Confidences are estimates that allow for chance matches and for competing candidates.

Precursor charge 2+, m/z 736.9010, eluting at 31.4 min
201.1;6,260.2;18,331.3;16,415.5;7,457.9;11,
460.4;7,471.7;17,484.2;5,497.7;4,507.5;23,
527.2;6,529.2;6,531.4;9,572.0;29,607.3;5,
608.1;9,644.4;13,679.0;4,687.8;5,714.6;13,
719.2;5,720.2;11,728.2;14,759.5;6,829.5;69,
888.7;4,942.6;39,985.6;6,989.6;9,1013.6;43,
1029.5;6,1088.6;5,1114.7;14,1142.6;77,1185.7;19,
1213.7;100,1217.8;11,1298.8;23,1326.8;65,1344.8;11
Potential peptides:
1. VREVTEDIAEALK (confident, 99%)
Mods: none
Calculated monoisotopic mass: 1471.7882 Da
Bonds covered: 12 of 12
Fragment ions:
m/z 260.2: y2
m/z 331.3: y3
m/z 460.4: y4
m/z 531.4: y5
m/z 644.4: y6
m/z 759.5: y7
m/z 888.7: y8
m/z 989.6: y9
m/z 1088.6: y10
m/z 1217.8: y11
m/z 687.8: y12++
m/z 714.6: b6
m/z 829.5: b7
m/z 415.5: b7++
m/z 942.6: b8
m/z 471.7: b8++
m/z 1013.6: b9
m/z 507.5: b9++
m/z 1142.6: b10
m/z 572.0: b10++
m/z 1213.7: b11
m/z 607.3: b11++
m/z 1326.8: b12
m/z 985.6: a9
m/z 1114.7: a10
m/z 1185.7: a11
m/z 1298.8: a12
m/z 728.2: precursor-H2O++

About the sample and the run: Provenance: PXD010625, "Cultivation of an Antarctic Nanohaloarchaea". Conditions of this sample: run type: fraction series; organism: Candidatus Nanohaloarchaeum antarcticus with Halorubrum lacusprofundi (enrichment co-culture); material: cells (whole cell protein extract); extract: SDS-PAGE gel slice, in-gel trypsin digest; fraction: gel slice 175-315 kDa. Digestion protease: trypsin. The mass spectrometer used for acquisition was Orbitrap Fusion Lumos. Expect fragment mass errors of up to 0.5 m/z.